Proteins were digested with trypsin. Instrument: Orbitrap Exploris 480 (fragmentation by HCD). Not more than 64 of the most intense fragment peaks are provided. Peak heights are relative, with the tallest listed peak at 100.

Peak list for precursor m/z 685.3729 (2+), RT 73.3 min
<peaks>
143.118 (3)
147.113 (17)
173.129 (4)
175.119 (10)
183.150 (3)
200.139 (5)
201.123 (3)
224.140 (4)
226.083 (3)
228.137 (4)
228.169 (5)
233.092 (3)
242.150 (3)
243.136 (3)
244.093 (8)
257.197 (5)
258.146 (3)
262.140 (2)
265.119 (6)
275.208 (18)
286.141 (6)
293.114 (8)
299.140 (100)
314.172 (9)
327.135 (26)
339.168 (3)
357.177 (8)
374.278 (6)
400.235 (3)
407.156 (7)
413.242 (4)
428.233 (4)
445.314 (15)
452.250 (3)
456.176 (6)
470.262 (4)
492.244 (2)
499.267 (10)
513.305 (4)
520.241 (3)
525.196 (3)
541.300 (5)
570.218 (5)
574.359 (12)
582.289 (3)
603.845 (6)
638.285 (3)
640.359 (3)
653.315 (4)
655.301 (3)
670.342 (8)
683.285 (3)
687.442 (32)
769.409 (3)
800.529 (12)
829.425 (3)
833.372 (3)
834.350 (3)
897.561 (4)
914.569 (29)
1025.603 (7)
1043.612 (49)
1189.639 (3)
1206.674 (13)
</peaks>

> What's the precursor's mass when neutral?
Using (m/z − 1.00728) × 2, the mass is 1368.731 Da.

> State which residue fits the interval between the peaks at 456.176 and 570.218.
Observed difference: 114.042. Matching residue: asparagine (N). Residue mass: 114.043.

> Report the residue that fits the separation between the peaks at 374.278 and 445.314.
The match is alanine (A): gap 71.036, residue mass 71.037.

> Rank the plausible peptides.
YYENILEAVKK (confidence 0.99)

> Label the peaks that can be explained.
147.113 y1, 275.208 y2, 374.278 y3, 445.314 y4, 574.359 y5, 687.442 y6, 800.529 y7, 914.569 y8, 1043.612 y9, 1206.674 y10, 603.845 y10(2+), 327.135 b2, 456.176 b3, 570.218 b4, 257.197 y2-H2O, 1025.603 y9-H2O, 513.305 y9-H2O(2+), 1189.639 y10-NH3, 299.140 a2, 200.139 int. NI-CO, 226.083 int. EN-H2O, 228.137 int. NI, 228.169 int. VK, 243.136 int. LE, 244.093 int. EN, 265.119 int. YE-CO, 293.114 int. YE, 314.172 int. LEA, 339.168 int. ENI-H2O, 357.177 int. ENI, 407.156 int. YEN, 413.242 int. LEAV, 470.262 int. ENIL, 520.241 int. YENI